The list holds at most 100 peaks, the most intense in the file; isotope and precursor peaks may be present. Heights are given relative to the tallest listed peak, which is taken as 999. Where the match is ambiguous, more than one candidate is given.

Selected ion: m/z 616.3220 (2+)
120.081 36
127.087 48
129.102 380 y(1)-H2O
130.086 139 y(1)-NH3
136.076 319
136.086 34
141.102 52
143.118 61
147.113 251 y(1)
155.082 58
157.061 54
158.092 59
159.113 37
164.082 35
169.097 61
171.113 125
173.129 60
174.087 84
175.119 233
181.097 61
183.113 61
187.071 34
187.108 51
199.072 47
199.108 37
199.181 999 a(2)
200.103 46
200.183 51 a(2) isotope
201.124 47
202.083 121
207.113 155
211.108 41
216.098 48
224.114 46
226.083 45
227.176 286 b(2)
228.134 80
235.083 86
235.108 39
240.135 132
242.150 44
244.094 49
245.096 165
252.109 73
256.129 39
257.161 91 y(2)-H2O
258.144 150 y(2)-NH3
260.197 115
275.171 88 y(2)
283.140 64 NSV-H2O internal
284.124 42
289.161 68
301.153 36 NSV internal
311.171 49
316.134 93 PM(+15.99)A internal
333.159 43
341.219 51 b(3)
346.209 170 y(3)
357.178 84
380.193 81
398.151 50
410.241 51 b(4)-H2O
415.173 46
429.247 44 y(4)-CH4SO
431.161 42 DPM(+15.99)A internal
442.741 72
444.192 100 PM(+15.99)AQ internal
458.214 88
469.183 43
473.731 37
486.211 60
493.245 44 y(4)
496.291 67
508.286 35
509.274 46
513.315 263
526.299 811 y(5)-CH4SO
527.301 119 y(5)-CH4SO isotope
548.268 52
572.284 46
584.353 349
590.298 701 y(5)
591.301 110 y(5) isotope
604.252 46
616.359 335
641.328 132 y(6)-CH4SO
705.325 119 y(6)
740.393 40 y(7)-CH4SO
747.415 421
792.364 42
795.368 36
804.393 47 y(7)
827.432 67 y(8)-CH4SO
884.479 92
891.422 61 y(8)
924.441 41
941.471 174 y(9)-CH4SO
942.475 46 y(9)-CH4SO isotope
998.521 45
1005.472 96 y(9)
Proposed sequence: IINSVDPM(+15.99)AQK
Assignment confidence: confident, 99%
Modified residues: oxidation on M8
Formula: C52H90N14O18S
Calculated monoisotopic mass: 1230.6278 Da
Intensity explained: 50%
Bonds covered: 9 of 10
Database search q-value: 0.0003
Residues whose order the peaks leave open: none

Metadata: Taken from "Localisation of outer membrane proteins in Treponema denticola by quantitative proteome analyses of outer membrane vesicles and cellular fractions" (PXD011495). The biological material was derived from Treponema denticola ATCC 35405. Proteolytic enzyme: trypsin. Data were collected with HCD fragmentation on Q Exactive.